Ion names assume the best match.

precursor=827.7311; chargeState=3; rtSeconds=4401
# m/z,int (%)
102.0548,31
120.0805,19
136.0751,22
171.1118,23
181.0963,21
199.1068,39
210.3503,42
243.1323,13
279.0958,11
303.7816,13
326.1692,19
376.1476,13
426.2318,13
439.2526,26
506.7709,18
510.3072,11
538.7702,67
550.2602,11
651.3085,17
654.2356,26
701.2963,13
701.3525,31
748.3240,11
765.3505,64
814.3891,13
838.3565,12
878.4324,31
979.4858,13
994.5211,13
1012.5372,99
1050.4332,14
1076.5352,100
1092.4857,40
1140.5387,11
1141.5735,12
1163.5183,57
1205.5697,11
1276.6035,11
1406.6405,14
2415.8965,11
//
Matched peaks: {"y4": 550.26, "y5 +T": 651.31, "y6 +N": 765.35, "y7 +I": 878.43, "y8 +T": 979.49, "y9 +P": 1076.54, "y9(2+)": 538.77, "y10 +E": 1205.57, "b3 +LPD": 326.17, "b4 +L": 439.25, "b7 +PYD": 814.39, "b9 +YD": 1092.49, "b10 +A": 1163.52, "b11 +L": 1276.60, "y6-CH4SO": 701.35, "y6-NH3": 748.32, "y9-CH4SO": 1012.54, "y9-CH4SO(2+)": 506.77, "y10-CH4SO": 1141.57, "internal-PT-CO": 171.11, "internal-PT-H2O": 181.10, "internal-PT": 199.11, "internal-LE": 243.13, "internal-YD": 279.10, "internal-PYD": 376.15, "internal-PTIN": 426.23, "internal-PYDYD": 654.24, "imm. E": 102.05, "imm. Y": 136.08}
ID: LPDLPYDYDALEPTINTDIM(ox)R (confidence 99%)
PTMs: oxidation on M20 | Chemical formula: C110H169N25O38S | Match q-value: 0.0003 | Observed mass: 2480.171 Da | Termini: one end was not made by the enzyme | Residues whose order the peaks leave open: L1-D3, P5-D7, Y8-D9, D18-R21

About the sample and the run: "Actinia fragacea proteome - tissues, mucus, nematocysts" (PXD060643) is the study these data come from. Origin (species): Actinia fragacea. The digest was prepared with trypsin. Note that the data were acquired on Q Exactive HF with HCD fragmentation.